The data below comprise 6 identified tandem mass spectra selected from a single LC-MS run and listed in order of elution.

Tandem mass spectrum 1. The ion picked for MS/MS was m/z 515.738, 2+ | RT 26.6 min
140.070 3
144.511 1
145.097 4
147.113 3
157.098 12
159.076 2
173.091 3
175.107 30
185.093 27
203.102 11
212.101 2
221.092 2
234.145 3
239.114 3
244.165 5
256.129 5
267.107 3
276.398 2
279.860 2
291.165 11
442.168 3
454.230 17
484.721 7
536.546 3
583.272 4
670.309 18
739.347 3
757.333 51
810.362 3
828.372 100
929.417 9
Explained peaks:
145.097	TA-CO internal
147.113	y1
159.076	AS internal
173.091	TA internal
175.107	a2
185.093	b2-H2O
203.102	b2
221.092	YG internal
234.145	y2
256.129	b3-H2O
291.165	y3
454.230	y4
583.272	y5
670.309	y6
757.333	y7
810.362	y8-H2O
828.372	y8
929.417	y9
Assignment: TTASSEYGSK - very high, 99%
Modifications: none | Molecular formula: C42H67N11O19 | Monoisotopic mass: 1029.4615 Da | Matched intensity: 86% | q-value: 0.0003 | Order not shown by the fragments: none

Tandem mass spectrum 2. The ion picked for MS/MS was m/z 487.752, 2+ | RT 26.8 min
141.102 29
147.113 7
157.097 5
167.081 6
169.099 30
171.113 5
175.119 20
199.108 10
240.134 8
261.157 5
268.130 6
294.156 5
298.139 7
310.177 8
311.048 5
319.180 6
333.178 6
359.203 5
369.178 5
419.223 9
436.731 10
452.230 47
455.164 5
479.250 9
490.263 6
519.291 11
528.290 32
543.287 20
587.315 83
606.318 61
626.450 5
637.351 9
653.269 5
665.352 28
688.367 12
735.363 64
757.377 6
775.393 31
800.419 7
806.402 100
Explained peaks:
141.102	a2
169.099	b2
175.119	y1
240.134	b3
298.139	PAE internal
369.178	b4
452.230	y9++
519.291	y5
606.318	y6
735.363	y7
806.402	y8
Assignment: APAESSGTVR - high, 90%
Modifications: none | Molecular formula: C39H67N13O16 | Monoisotopic mass: 973.4829 Da | Matched intensity: 52% | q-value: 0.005 | Order not shown by the fragments: S6-V9
Probably mixed in: TPSTPAAGGSK, 2+, precursor 487.25. Ions: y1 147.113, b2 199.108, y5 419.223, y6 490.263, y7 587.315, y8 688.367, y9 775.393

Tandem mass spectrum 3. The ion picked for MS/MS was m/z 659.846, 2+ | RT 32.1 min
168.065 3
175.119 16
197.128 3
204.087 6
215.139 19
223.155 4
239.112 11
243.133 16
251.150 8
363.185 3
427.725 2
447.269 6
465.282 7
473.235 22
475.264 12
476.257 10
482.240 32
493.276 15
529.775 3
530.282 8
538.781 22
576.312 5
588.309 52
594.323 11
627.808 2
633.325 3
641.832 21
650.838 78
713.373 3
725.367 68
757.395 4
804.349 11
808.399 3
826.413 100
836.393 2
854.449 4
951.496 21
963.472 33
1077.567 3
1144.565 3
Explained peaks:
175.119	y1
215.139	a2
223.155	LH-CO internal
239.112	HT internal
243.133	b2
251.150	LH internal
363.185	y7++
465.282	a4
473.235	y9-H2O++
475.264	b4-H2O
482.240	y9++
493.276	b4
529.775	y10-H2O++
538.781	y10++
576.312	b5-H2O
588.309	y6
594.323	b5
650.838	precursor-H2O++
713.373	b6-H2O
725.367	y7
808.399	y8-H2O
826.413	y8
963.472	y9
1144.565	b11
Assignment: ELLHTHGGLGER - very high, 99%
Modifications: none | Molecular formula: C56H91N19O18 | Monoisotopic mass: 1317.6789 Da | Matched intensity: 83% | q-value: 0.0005 | Order not shown by the fragments: E1-L2, G7-E11

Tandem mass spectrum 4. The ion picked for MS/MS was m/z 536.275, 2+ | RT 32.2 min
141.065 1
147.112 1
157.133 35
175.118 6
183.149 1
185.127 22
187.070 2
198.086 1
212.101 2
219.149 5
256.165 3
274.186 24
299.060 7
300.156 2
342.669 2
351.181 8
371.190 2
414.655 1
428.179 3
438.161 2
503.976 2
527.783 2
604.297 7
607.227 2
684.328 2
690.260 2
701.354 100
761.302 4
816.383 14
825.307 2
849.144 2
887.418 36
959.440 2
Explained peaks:
157.133	a2
175.118	y1
185.127	b2
187.070	AD internal
212.101	PN internal
256.165	b3
274.186	y2
300.156	LAD internal
342.669	y6-NH3++
351.181	y6++
371.190	b4
428.179	DPNT internal
604.297	y5
684.328	y6-NH3
701.354	y6
816.383	y7
887.418	y8
Assignment: ALADPNTDVR - very high, 99%
Modifications: none | Molecular formula: C44H74N14O17 | Monoisotopic mass: 1070.5356 Da | Matched intensity: 88% | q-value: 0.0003 | Order not shown by the fragments: A1-L2, N6-D8

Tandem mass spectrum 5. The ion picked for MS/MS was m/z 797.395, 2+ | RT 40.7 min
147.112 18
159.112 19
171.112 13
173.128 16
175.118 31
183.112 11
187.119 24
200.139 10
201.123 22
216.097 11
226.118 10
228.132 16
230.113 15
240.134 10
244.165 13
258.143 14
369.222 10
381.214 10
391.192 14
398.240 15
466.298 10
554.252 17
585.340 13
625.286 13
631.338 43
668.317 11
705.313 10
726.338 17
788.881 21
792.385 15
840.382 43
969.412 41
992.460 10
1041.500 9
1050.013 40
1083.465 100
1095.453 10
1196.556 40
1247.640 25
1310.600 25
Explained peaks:
171.112	b2
175.118	y1
200.139	LN-CO internal
216.097	NT internal
228.132	LN internal
381.214	b4-NH3
391.192	y3
398.240	b4
554.252	y4
625.286	y5
726.338	y6
788.881	precursor-NH3++
840.382	y7
969.412	y8
1083.465	y9
1196.556	y10
1310.600	y11
Assignment: LGLNLNENTAYTDR - very high, 99%
Modifications: none | Molecular formula: C67H108N20O25 | Monoisotopic mass: 1592.7794 Da | Matched intensity: 54% | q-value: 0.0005 | Order not shown by the fragments: L1-G2, T12-D13

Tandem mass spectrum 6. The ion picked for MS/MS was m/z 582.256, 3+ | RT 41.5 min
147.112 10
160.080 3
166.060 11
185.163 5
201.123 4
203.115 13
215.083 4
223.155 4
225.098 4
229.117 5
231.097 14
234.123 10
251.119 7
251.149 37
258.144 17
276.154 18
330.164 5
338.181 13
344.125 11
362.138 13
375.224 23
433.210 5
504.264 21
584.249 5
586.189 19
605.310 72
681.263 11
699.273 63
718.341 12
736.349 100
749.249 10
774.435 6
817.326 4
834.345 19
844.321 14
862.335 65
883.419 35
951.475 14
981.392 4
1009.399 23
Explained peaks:
147.112	y1
201.123	EV-CO internal
223.155	a2
225.098	HS internal
229.117	EV internal
231.097	TE internal
251.149	b2
258.144	y2-H2O
276.154	y2
330.164	TEV internal
338.181	b3
344.125	MTE-H2O internal
362.138	MTE internal
375.224	y3
433.210	y7-H2O++
504.264	y4
584.249	b5
605.310	y5
681.263	b6-H2O
699.273	b6
718.341	y6-H2O
736.349	y6
834.345	a7
844.321	b7-H2O
862.335	b7
883.419	y7
1009.399	b8
Assignment: IHSMDDYFMTEVEK - very high, 99%
Modifications: none | Molecular formula: C76H113N17O26S2 | Monoisotopic mass: 1743.7484 Da | Matched intensity: 85% | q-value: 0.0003 | Order not shown by the fragments: I1-H2, M4-D5

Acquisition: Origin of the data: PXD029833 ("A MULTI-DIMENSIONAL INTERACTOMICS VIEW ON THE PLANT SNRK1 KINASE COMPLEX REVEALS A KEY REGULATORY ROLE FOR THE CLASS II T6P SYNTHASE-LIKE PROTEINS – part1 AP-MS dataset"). The sample analysed here came from Arabidopsis thaliana. GSrhino tag affinity purification on IgG magnetic beads from total protein extracts (some with DSP cross-linking or digitonin, or TAP), on-bead or in-solution Trypsin/Lys-C digestion, label-free LC-MS/MS on LTQ Orbitrap Velos or Q Exactive. The peptides come from proteins digested with trypsin.